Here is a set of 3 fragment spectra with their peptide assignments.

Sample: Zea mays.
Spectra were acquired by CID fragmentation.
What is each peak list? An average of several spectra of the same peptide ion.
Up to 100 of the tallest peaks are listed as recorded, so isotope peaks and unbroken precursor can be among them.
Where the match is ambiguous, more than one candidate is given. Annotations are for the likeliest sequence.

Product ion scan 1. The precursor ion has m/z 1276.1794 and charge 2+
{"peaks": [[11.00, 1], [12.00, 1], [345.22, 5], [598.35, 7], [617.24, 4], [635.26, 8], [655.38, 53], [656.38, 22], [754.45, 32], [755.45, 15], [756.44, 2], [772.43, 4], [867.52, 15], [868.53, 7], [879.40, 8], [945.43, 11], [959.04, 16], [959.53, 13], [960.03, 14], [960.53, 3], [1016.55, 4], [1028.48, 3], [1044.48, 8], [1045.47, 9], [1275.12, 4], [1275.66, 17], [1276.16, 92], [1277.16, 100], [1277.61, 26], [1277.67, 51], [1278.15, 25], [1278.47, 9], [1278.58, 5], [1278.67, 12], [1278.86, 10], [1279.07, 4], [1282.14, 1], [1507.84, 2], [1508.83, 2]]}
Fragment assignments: 345.22 (y3); 598.35 (y6); 655.38 (y7); 754.45 (y8); 867.52 (y9); 1507.84 (y15); 959.04 (y19^2); 1016.55 (y20^2); 635.26 (b6); 945.43 (b9); 1044.48 (b10); 617.24 (b6-H2O); 1276.16 (prec^2); 656.38 (y7+i); 755.45 (y8+i); 868.53 (y9+i); 959.53 (y19^2+i); 960.03 (y19^2+2i); 960.53 (y19^2+3i); 1045.47 (b10+i); 1508.83 (y15+i)
Candidate sequences:
1) GFDISDPNVVGQNDLLIVGPGVLGR: 90%

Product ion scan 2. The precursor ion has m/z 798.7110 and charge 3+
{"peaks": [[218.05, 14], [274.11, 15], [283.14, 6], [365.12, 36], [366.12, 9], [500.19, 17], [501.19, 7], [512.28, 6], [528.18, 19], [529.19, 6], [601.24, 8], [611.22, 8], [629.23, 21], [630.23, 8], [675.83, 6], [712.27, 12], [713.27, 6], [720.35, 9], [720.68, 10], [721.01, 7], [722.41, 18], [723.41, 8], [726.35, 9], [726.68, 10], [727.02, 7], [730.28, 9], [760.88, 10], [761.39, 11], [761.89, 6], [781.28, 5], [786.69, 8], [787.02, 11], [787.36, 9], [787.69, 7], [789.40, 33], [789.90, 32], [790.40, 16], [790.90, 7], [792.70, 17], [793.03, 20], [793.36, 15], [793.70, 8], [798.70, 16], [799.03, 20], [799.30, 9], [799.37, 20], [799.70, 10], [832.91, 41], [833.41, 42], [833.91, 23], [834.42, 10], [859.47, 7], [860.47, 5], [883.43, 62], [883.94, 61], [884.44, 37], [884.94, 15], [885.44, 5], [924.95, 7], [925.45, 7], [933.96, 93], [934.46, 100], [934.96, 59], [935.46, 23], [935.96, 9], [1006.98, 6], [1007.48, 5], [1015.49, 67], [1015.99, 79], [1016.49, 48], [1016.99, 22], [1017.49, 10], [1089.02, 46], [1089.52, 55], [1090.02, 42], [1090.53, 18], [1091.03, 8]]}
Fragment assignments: 512.28 (y4); 722.41 (y6); 859.47 (y7); 675.83 (y11^2); 760.88 (y13^2); 789.40 (y14^2); 832.91 (y15^2); 883.43 (y16^2); 933.96 (y17^2); 1015.49 (y18^2); 1089.02 (y19^2); 726.35 (y19^3); 218.05 (b2); 365.12 (b3); 528.18 (b4); 629.23 (b5); 730.28 (b6); 924.95 (y17-H2O^2); 611.22 (b5-H2O); 712.27 (b6-H2O); 500.19 (a4); 601.24 (a5); 792.70 (prec-H2O^3); 798.70 (prec^3); 366.12 (b3+i); 501.19 (a4+i); 529.19 (b4+i); 630.23 (b5+i); 713.27 (b6-H2O+i); 723.41 (y6+i); 726.68 (y19^3+i); 727.02 (y19^3+2i); 761.39 (y13^2+i); 761.89 (y13^2+2i); 789.90 (y14^2+i); 790.40 (y14^2+2i); 790.90 (y14^2+3i); 793.03 (prec-H2O^3+i); 793.36 (prec-H2O^3+2i); 793.70 (prec-H2O^3+3i); 799.03 (prec^3+i); 799.37 (prec^3+2i); 799.70 (prec^3+3i); 833.41 (y15^2+i); 833.91 (y15^2+2i); 834.42 (y15^2+3i); 860.47 (y7+i); 883.94 (y16^2+i); 884.44 (y16^2+2i); 884.94 (y16^2+3i); 925.45 (y17-H2O^2+i); 934.46 (y17^2+i); 934.96 (y17^2+2i); 935.46 (y17^2+3i); 1015.99 (y18^2+i); 1016.49 (y18^2+2i); 1016.99 (y18^2+3i); 1089.52 (y19^2+i); 1090.02 (y19^2+2i); 1090.53 (y19^2+3i)
Candidate sequences:
1) GC(cam)FYTTSGGLQSFEHPLHEVK: 99%

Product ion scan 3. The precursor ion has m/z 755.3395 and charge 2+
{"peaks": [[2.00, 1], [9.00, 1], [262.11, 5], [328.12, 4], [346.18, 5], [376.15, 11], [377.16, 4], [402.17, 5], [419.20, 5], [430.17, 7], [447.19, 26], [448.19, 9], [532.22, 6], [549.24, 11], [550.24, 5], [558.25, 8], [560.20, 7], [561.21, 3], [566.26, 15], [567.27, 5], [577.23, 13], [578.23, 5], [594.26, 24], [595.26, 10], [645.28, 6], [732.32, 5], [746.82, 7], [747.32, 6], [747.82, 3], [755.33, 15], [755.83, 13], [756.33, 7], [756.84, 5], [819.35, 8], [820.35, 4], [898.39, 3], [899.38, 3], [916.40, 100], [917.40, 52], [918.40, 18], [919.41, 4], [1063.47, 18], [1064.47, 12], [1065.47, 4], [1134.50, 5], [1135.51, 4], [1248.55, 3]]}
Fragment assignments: 346.18 (y3); 558.25 (y5); 645.28 (y6); 732.32 (y7); 819.35 (y8); 916.40 (y9); 1063.47 (y10); 1134.50 (y11); 1248.55 (y12); 262.11 (b2); 376.15 (b3); 447.19 (b4); 594.26 (b5); 898.39 (y9-H2O); 899.38 (y9-NH3); 430.17 (b4-NH3); 577.23 (b5-NH3); 419.20 (a4); 566.26 (a5); 746.82 (prec-NH3^2); 755.33 (prec^2); 377.16 (b3+i); 448.19 (b4+i); 567.27 (a5+i); 578.23 (b5-NH3+i); 595.26 (b5+i); 747.32 (prec-NH3^2+i); 747.82 (prec-NH3^2+2i); 755.83 (prec^2+i); 756.33 (prec^2+2i); 756.84 (prec^2+3i); 820.35 (y8+i); 917.40 (y9+i); 918.40 (y9+2i); 919.41 (y9+3i); 1064.47 (y10+i); 1065.47 (y10+2i); 1135.51 (y11+i)
Candidate sequences:
1) FNNAFPSSSPDGNR: 99%